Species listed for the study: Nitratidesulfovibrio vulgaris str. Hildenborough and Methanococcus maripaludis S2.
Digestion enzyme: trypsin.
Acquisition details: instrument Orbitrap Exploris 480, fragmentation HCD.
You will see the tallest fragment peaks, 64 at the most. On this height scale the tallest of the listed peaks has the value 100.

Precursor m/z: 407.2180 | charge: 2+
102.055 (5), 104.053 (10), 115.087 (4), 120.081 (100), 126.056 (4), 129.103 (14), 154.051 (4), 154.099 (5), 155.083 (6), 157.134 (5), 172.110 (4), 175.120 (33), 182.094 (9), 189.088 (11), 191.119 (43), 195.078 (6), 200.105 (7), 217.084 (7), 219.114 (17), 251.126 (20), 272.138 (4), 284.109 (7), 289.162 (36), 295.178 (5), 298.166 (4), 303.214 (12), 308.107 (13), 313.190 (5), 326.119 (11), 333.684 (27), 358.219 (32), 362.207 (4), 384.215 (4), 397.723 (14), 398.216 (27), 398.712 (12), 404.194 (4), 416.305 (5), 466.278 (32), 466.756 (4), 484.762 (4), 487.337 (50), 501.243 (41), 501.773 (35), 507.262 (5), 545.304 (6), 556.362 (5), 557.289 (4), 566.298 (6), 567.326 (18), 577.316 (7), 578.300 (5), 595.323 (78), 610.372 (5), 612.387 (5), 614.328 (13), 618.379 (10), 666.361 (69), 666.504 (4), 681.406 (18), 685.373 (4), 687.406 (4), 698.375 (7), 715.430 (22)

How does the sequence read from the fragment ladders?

In neutral form, the 2+ precursor at m/z 407.2180 has a mass of 812.421 Da.

Beginning at water plus a proton (19.018), read the y ions from the C-terminus:
y1 175.120: +156.102 = R
y2 289.162: +114.042 = N
y3 404.194: +115.032 = D
y4 501.243: +97.049 = P
y5 614.328: +113.085 = L/I
y6 685.373: +71.045 = A
Step from the final y ion to the whole peptide (MH+): 128.06 = Q

With a proton (1.007) as the starting point, the b ladder from the N-terminus reads:
b2 200.105: +199.098 = a gap that may be A + Q (this step gives no order)
b3 313.190: +113.085 = L/I

Record: peptide QALPDNR, matched; mass 812.414 Da, calculated. Telling L from I takes more than these masses.

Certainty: very strong
Marked peaks: 172.110 a2; 175.120 y1; 182.094 b2-H2O; 200.105 b2; 251.126 y4^2+; 272.138 y2-NH3; 289.162 y2; 295.178 b3-H2O; 313.190 b3; 398.216 parent-H2O^2+; 404.194 y3; 501.243 y4; 507.262 b5-H2O; 614.328 y5; 685.373 y6